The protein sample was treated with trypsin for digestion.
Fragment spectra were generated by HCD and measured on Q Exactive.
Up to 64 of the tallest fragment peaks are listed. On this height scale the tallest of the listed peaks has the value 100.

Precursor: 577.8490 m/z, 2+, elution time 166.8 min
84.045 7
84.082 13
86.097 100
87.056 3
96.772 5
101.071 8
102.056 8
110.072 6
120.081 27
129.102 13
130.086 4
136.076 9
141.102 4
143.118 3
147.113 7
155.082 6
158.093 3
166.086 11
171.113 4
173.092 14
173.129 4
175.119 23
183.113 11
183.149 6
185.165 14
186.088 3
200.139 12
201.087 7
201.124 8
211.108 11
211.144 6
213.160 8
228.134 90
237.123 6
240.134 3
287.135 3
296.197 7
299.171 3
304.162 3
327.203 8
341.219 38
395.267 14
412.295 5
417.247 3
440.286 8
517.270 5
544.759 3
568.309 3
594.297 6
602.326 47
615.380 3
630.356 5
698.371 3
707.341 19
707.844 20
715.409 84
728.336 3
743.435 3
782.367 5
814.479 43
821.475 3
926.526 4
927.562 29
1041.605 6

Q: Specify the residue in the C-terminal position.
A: Arginine (R).

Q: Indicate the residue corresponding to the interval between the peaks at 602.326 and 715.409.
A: The two peaks differ by 113.083; this matches leucine or isoleucine (L/I), residue mass 113.084.

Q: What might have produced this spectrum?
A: LNLVLGQIER
Certainty: very high

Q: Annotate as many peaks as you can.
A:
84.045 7 immonium E-H2O
84.082 13 none
86.097 100 immonium L/I
87.056 3 immonium N
96.772 5 none
101.071 8 immonium Q
102.056 8 immonium E
110.072 6 none
120.081 27 none
129.102 13 none
130.086 4 none
136.076 9 none
141.102 4 none
143.118 3 int. LG-CO
147.113 7 none
155.082 6 none
158.093 3 y1-NH3
166.086 11 none
171.113 4 int. LG
173.092 14 none
173.129 4 none
175.119 23 y1
183.113 11 none
183.149 6 none
185.165 14 int. LV-CO
186.088 3 int. GQ
200.139 12 a2
201.087 7 none
201.124 8 none
211.108 11 b2-NH3
211.144 6 none
213.160 8 int. LV
228.134 90 b2
237.123 6 none
240.134 3 none
287.135 3 y2-NH3
296.197 7 none
299.171 3 int. LGQ
304.162 3 y2
327.203 8 int. NLV
341.219 38 b3
395.267 14 none
412.295 5 a4
417.247 3 y3
440.286 8 b4
517.270 5 none
544.759 3 none
568.309 3 none
594.297 6 none
602.326 47 y5
615.380 3 none
630.356 5 none
698.371 3 none
707.341 19 none
707.844 20 none
715.409 84 y6
728.336 3 none
743.435 3 none
782.367 5 none
814.479 43 y7
821.475 3 none
926.526 4 none
927.562 29 y8
1041.605 6 y9

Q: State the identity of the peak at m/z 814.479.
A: The peak at m/z 814.479 is y7: the last 7 residues (VLGQIER), charge 1+.

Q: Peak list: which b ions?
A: b2, b3 and b4.

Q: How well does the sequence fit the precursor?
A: The computed m/z is 577.8482; the error is therefore +1.3 ppm.